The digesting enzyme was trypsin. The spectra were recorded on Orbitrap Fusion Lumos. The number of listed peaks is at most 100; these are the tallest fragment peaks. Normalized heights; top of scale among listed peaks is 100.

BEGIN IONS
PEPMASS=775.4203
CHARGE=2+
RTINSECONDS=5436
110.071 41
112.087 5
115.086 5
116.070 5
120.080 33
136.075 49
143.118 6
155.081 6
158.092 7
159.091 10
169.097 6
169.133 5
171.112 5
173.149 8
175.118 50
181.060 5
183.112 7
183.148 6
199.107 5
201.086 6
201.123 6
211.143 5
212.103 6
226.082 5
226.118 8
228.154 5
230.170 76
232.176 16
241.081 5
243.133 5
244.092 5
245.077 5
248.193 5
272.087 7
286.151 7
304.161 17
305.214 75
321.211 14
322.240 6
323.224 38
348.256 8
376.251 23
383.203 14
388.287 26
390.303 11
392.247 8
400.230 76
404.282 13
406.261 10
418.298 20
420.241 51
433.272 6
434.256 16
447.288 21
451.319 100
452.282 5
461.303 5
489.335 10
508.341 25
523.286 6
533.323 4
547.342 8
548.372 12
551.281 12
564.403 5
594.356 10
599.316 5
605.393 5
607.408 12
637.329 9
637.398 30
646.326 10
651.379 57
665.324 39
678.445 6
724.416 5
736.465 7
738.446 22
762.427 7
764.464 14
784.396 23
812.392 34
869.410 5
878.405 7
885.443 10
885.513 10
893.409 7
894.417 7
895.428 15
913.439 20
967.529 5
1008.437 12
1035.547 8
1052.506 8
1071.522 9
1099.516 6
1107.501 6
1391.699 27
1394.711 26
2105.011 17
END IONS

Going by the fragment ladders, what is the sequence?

Precursor neutral mass is 1548.826 Da (m/z 775.4203, charge state 2+).

y-ion ladder, read starting at the C-terminus, from H2O plus a proton (19.018):
y1 451.319: +432.301 = K(+304.21)
y2 637.398: +186.079 = W
y3 738.446: +101.048 = T
y4 885.513: +147.067 = F
Beyond the last y ion, up to the whole peptide (MH+): 664.32 = a stretch that the mass alone does not identify

Start at 1.007 (a proton) and follow the b series from the N-terminus:
b1 420.241: +419.234 = D with the terminal +304.21
b2 551.281: +131.040 = M
b3 665.324: +114.043 = N
b4 812.392: +147.068 = F
b5 913.439: +101.047 = T
b6 1099.516: +186.077 = W
Whole peptide (MH+, less water) minus the last b ion: 432.31 = K(+304.21)

Spectrum assigned to (tmtpro)-DMNFTWK(tmtpro) (calc. 1548.826 Da).

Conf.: secure
Fragment annotation: F immonium at 120.080, W immonium at 159.091, tag ion at 305.214, a1 at 392.247, b1 at 420.241, y4-H2O++ at 434.256, y1 at 451.319, a2 at 523.286, b2 at 551.281, a3 at 637.329, y2 at 637.398, b3 at 665.324, y3 at 738.446, a4 at 784.396, b4 at 812.392, a5 at 885.443, y4 at 885.513, b5-H2O at 895.428, b5 at 913.439, a6 at 1071.522, b6 at 1099.516